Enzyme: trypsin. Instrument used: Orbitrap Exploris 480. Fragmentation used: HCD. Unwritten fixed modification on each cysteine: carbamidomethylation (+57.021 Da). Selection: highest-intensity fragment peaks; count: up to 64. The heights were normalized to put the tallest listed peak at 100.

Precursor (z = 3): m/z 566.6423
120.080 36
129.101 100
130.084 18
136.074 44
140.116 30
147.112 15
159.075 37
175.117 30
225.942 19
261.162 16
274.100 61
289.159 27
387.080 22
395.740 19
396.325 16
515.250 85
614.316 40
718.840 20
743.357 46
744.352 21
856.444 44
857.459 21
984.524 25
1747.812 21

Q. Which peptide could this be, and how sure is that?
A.
1. TGDVVEIKLEVPENR (99%)

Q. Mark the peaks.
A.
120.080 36 ?
129.101 100 ?
130.084 18 ?
136.074 44 ?
140.116 30 ?
147.112 15 ?
159.075 37 b2
175.117 30 y1
225.942 19 ?
261.162 16 ?
274.100 61 b3
289.159 27 y2
387.080 22 ?
395.740 19 ?
396.325 16 ?
515.250 85 y4
614.316 40 y5
718.840 20 ?
743.357 46 y6
744.352 21 ?
856.444 44 y7
857.459 21 ?
984.524 25 y8
1747.812 21 ?

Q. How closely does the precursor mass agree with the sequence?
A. The mass error is +3.2 ppm, as the calculated m/z is 566.6405.

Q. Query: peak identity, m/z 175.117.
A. Ion y1 is the peak at m/z 175.117: the last residue (R), charge 1+.